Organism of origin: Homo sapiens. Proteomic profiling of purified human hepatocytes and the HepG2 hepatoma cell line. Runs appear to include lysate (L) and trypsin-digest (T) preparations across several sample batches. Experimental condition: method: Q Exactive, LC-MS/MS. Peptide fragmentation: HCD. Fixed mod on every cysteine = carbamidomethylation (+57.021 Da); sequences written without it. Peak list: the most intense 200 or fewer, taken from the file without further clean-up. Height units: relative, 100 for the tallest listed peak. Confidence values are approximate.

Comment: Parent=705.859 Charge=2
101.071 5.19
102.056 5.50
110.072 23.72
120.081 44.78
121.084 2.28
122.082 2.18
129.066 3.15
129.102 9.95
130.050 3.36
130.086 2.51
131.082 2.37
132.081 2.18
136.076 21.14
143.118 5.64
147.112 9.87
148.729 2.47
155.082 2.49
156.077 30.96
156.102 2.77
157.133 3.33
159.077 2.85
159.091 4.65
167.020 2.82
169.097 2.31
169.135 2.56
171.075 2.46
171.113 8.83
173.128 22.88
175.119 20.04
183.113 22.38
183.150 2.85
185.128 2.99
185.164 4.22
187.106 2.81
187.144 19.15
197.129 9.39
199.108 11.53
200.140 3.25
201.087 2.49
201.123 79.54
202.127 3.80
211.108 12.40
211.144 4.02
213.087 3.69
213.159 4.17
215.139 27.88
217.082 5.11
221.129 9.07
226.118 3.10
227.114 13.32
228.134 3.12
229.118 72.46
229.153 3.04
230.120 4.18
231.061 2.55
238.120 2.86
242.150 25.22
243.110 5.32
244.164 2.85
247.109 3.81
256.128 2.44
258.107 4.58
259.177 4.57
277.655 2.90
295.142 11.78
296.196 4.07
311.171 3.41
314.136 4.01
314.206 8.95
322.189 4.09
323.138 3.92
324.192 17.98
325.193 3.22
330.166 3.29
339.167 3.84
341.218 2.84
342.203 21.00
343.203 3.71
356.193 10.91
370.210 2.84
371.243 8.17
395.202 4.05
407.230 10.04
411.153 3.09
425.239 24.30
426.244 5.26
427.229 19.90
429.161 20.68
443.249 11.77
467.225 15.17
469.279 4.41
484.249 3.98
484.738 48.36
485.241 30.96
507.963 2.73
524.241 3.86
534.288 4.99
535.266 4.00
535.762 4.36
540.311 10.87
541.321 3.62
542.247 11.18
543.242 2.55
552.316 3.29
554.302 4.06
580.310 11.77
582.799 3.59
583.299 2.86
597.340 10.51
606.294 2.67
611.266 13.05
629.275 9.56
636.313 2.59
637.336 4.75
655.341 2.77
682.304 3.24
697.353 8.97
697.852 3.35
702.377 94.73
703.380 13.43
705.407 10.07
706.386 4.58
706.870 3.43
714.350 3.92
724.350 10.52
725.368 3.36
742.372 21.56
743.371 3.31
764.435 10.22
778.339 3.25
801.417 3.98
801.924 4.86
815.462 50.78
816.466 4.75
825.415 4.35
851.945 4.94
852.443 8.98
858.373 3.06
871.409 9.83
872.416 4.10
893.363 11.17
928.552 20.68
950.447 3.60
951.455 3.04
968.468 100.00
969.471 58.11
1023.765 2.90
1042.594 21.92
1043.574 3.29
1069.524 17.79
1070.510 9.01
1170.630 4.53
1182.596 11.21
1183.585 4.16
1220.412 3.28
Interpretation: EVLTPESDISIAH (prob. 99%)
Mods: none
Molecular formula: C61H99N15O23
Calculated monoisotopic mass: 1409.7038 Da
Intensity explained: 50%
Bond coverage: 9 of 12
Taxon: Homo sapiens
Precursor neutral mass: 1409.703 Da
Residues the ladder does not order: E1-V2, P5-E6, S10-I11
Matched peaks:
* 156.077 = y1
* 227.114 = y2
* 427.229 = y4
* 655.341 = y6
* 742.372 = y7
* 968.468 = y9
* 484.738 = y9^2
* 1069.524 = y10
* 535.266 = y10^2
* 1182.596 = y11
* 229.118 = b2
* 342.203 = b3
* 443.249 = b4
* 871.409 = b8
* 322.189 = y3-18
* 637.336 = y6-18
* 582.799 = y11-18^2
* 211.108 = b2-18
* 324.192 = b3-18
* 425.239 = b4-18
* 102.056 = a1
* 201.123 = a2
* 314.206 = a3
* 157.133 = internal IA-28
* 171.113 = internal TP-28
* 185.128 = internal IA
* 185.164 = internal VL-28
* 187.144 = internal LT-28
* 197.129 = internal LT-18
* 199.108 = internal TP
* 213.159 = internal VL
* 215.139 = internal LT
* 217.082 = internal ES
* 314.136 = internal PES
* 429.161 = internal PESD
* 542.247 = internal PESDI
* 629.275 = internal PESDIS
* 110.072 = H immonium
* 202.127 = a2+i
* 230.120 = b2+i
* 325.193 = b3-18+i
* 343.203 = b3+i
* 426.244 = b4-18+i
* 485.241 = y9^2+i
* 583.299 = y11-18^2+i
* 743.371 = y7+i
* 872.416 = b8+i
* 969.471 = y9+i